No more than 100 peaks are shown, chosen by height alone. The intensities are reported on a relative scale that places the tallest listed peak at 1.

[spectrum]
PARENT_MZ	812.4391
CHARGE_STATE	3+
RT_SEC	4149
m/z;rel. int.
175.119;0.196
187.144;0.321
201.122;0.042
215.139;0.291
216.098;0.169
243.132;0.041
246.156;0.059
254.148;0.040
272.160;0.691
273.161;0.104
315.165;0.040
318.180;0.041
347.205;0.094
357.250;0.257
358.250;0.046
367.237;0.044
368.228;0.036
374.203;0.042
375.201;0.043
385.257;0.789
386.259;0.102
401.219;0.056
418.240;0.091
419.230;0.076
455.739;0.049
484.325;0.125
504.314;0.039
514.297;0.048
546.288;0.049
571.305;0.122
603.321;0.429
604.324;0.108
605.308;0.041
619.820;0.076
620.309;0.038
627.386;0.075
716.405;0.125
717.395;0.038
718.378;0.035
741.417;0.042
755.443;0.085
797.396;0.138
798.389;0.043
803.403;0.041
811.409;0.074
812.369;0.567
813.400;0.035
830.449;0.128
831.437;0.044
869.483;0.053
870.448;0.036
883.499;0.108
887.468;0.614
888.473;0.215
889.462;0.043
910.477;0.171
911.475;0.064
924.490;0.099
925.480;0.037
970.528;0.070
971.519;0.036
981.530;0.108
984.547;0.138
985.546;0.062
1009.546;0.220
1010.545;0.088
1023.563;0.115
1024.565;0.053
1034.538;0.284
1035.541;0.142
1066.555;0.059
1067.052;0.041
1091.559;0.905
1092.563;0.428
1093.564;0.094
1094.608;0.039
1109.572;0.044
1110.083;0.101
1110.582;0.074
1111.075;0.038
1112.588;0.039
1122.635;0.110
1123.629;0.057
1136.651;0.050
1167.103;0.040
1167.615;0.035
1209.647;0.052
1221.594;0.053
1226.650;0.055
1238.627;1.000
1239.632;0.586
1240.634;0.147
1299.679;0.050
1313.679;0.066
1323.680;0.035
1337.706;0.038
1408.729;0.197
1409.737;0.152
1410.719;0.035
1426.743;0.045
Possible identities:
1) RLDWPELVLSNQTQQE[+14.0157]VPLR (0.90)
Modified residues: methylation on E16
Chemical formula: C108H175N31O33
Matched intensity: 26%
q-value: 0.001
Precursor neutral mass: 2434.295 Da
Marked peaks:
  385.257 y3
  1009.546 b8
  1408.729 y12-H2O
  175.119 y1
  910.477 b7
  1409.737 y12-H2O isotope
  984.547 y8
  797.396 b6
  484.325 y4
  571.305 b4
  1122.635 b9
  883.499 y7
  386.259 y3 isotope
  924.490 y16-NH3 2+
  1010.545 b8 isotope
  755.443 y6
  627.386 y5
  1313.679 y11
  911.475 b7 isotope
  985.546 y8 isotope
  1123.629 b9 isotope
  1226.650 y10
  1209.647 b10
  455.739 b7 2+
  1426.743 y12
  605.308 y10-NH3 2+
  315.165 int. LSN
  1094.608 y9-H2O
  1112.588 y9
  368.228 y3-NH3
  1323.680 b11

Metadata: The sample was taken from Maribacter sp. MAR_2009_72. Sample details: strain: MAR_2009_72 (DSM 29384); material: cells; medium: HaHa_100V with 0.3 g/L casamino acids; treatment: galactose; dose: 2 g/L; time: harvest at OD600 0.25. Protease used: trypsin. The instrument in this experiment was Q Exactive HF; ions were fragmented by HCD.